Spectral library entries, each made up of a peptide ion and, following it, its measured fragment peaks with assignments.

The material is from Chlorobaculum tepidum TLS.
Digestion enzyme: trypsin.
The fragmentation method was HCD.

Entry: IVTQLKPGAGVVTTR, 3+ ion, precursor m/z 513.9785
183.148|3
183.999|2
185.156|3
185.164|40 <a2>
186.087|2 <int. GAG>
195.076|3
196.136|2
196.144|27
197.128|8
212.102|4 <int. TQ-H2O>
213.159|11 <b2>
224.139|10
225.891|2
230.101|3
230.113|32 <int. TQ>
231.097|7
238.645|3 <y4++>
240.135|3
242.150|2 <int. QL>
242.186|12 <int. LK>
257.161|5
258.144|9
275.171|5
304.157|2
305.182|2
311.171|6 <int. VTQ-H2O>
325.187|5 <int. TQL-H2O>
326.171|5
329.181|4 <int. VTQ>
330.612|2
343.197|6 <int. TQL>
344.181|3
346.208|11
349.611|2
377.213|7 <y3>
414.566|2
429.245|7 <y9++>
443.916|2
451.248|4
454.230|12
459.291|6
470.612|4
476.282|10 <y4>
481.278|4 <int. PGAGVV>
481.798|5
490.175|2
493.293|12 <y10++>
495.781|3
548.301|12
559.309|2
567.314|15
572.375|6
605.352|4 <y12-NH3++>
632.374|5 <y6>
664.387|11 <y13++>
680.398|10
701.414|3
713.378|3
713.919|3 <y14++>
714.424|4 <y14++ isotope>
751.432|6
760.430|6 <y8>
764.430|4
802.464|8
840.458|3 <y9-NH3>
857.483|100 <y9>
901.487|3
941.928|3
944.766|3
985.578|10 <y10>
999.410|3
1001.640|4
1001.774|4
1097.582|3
1098.655|4 <y11>
Confidence in the match: secure, 99%

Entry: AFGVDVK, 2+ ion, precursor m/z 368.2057
183.149|18
187.107|16 <int. VD-CO>
191.118|100 <a2>
195.088|4
197.628|4
205.097|9 <int. FG>
215.102|4 <int. VD>
215.139|4
219.112|7 <b2>
228.170|4 <y2-H2O>
234.607|4
239.113|6
241.716|5
246.181|71 <y2>
248.802|4
251.149|6
254.653|16
263.658|14
271.151|5
271.781|4
272.124|84 <int. GVD>
280.933|5
294.605|4
343.197|9 <y3-H2O>
361.208|19 <y3>
371.192|5 <int. GVDV>
389.251|9
419.192|10 <int. FGVD>
460.277|5 <y4>
467.271|7
489.258|5
491.269|5
517.298|54 <y5>
526.309|26
639.392|12
664.366|6 <y6>
Confidence in the match: secure, 99%

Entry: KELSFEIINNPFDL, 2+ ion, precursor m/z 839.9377
185.166|10
192.186|7
197.185|7
201.123|17
207.113|10
213.159|13
217.133|53
228.134|19
229.093|13
240.134|11 <b2-H2O>
243.134|14
245.128|37
247.129|11 <y2>
255.416|11
263.104|15
277.119|14
286.995|10
314.900|9
317.528|10
321.011|8
342.176|13 <int. INN>
360.155|100 <int. PFD>
364.148|11 <int. SFE>
368.581|10
371.229|13 <b3>
400.498|10
402.154|9
440.143|11
458.567|10
474.196|15 <int. NPFD>
477.234|14 <int. ELSF>
491.250|40 <y4>
578.495|12
671.374|11
734.373|29 <b6>
748.366|11
819.454|12
847.456|56 <b7>
960.543|25 <b8>
965.782|11
1002.683|13
1056.580|12 <b9-H2O>
1057.568|12
1074.582|18 <b9>
1188.626|34 <b10>
1336.016|11
Confidence in the match: secure, 99%